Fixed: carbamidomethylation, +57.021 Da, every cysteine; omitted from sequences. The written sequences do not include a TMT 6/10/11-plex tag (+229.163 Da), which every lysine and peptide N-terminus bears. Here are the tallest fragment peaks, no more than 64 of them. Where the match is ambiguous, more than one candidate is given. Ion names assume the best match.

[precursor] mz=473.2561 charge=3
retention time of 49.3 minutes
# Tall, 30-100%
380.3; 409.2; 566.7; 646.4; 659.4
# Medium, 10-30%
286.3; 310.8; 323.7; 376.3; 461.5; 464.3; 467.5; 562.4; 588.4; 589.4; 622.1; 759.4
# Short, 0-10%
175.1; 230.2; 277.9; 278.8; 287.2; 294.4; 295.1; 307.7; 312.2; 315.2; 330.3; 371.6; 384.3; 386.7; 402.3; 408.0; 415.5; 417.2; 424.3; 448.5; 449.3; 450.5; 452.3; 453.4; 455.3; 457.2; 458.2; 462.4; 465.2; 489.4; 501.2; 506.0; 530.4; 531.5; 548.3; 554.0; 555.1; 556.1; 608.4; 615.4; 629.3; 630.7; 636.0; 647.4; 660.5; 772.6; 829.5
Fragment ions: y2 +HR (312.2), y4 +NY (589.4), y5 +G (646.4), y5 2+ (323.7), y6 +L (759.4), y6 2+ (380.3), b2 +TA (402.3), b3 +W (588.4), b4 +A (659.4), b5 +L (772.6), b6 +G (829.5), b6 2+ (415.5), b8 2+ +NY (554.0), y3-H2O (457.2), b2-H2O (384.3), prec-H2O 3+ (467.5), y5 isotope (647.4), b4 isotope (660.5)
Assignment: TAWALGNYHR
Probability correct: 0.99
Mods: only the fixed ones | Calculated monoisotopic mass: 1416.7465 Da | Precursor mass error: -0.0 ppm | Explained intensity: 43% | Protein match: Leukocyte receptor cluster member 8 (LENG8, Q96PV6) | Species: Homo sapiens | Neutral mass: 1416.746 Da | Stretches of unproven order: T1-A2, N7-Y8, H9-R10

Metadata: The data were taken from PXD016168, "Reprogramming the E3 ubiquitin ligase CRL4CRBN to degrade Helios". Sample: Homo sapiens. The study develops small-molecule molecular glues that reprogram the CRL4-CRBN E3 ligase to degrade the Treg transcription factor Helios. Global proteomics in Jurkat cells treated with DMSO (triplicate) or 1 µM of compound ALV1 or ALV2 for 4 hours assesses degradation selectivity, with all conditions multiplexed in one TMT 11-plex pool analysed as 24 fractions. Sample details: run type: fraction series; strain: Jurkat; material: cells; health: T-cell acute lymphoblastic leukemia cell line; time: 4 hours; tmt channels: vehicle (DMSO) x3, ALV1 1 µM, ALV2 1 µM; fraction: 17. Proteins were cut into peptides with trypsin. Setup: Orbitrap Fusion Lumos, CID. Expect fragment mass errors of up to 0.5 m/z.